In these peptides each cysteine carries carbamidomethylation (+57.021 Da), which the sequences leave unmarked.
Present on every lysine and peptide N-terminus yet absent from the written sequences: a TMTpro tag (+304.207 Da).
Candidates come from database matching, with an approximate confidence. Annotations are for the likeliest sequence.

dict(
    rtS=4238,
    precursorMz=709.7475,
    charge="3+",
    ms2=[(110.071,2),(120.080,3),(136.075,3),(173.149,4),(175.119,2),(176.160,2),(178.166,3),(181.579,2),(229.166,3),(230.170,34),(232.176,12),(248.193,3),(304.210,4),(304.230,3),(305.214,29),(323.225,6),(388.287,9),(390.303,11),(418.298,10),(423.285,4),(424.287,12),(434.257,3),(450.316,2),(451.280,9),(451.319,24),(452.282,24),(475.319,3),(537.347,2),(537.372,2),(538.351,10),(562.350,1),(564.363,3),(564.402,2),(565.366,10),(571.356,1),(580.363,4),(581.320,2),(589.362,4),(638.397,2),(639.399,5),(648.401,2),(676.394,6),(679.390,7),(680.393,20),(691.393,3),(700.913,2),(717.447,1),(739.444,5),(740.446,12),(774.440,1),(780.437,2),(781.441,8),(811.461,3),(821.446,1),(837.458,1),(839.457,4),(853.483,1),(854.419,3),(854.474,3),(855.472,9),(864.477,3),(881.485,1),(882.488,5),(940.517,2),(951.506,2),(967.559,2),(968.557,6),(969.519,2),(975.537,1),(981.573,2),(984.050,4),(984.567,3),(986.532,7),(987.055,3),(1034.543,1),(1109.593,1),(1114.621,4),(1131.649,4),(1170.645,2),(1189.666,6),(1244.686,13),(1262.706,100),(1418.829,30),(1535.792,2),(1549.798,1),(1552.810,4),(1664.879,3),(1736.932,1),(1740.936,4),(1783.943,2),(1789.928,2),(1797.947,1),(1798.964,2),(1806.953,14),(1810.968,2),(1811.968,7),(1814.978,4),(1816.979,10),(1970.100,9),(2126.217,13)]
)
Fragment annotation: 1418.829 [b7]; 305.214 [tag ion]; 451.319 [y1]; 390.303 [a1]; 418.298 [b1]; 855.472 [y9^2]; 986.532 [b6]; 676.394 [b4]; 589.362 [b3]; 580.363 [y2]; 839.457 [b5]; 811.461 [a5]; 136.075 [immonium Y]; 120.080 [immonium F]; 475.319 [b2]; 691.393 [y3-H2O]; 648.401 [a4]; 700.913 [b7-H2O^2]; 774.440 [b8^2]; 562.350 [y2-H2O]; 571.356 [y4^2]; 821.446 [b5-H2O]
Proposed peptide: IGNSYFKEEK
Confidence in the match: secure, 99%
Other contenders: nothing close
Molecular formula: C79[13C]21H158N16[15N]6O27; Mass error: +0.6 ppm; Intensity explained: 24%; Bonds covered: 9 of 9; Protein match: Stress-induced-phosphoprotein 1 (Stip1, Q60864); Location: 306-315; Stretches of unproven order: none
Further peaks fit a co-eluting peptide: FIDTTSK (2+), giving 538.351 [y2]; 565.366 [b2]; 639.399 [y3]; 680.393 [b3]; 740.446 [y4]; 781.441 [b4]; 882.488 [b5]; 968.557 [y6]; 969.519 [b6]

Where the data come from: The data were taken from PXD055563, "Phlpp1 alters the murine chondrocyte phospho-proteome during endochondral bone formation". This sample is of Mus musculus origin. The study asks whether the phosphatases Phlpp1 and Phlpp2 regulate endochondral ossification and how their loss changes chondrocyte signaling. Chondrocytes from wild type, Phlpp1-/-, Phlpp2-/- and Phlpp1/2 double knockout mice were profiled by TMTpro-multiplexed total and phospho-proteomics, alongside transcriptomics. Conditions of this sample: material: chondrocytes; extract: total protein (unenriched); fraction: 01. The peptides result from digestion with trypsin. Data acquired on Orbitrap Fusion Lumos.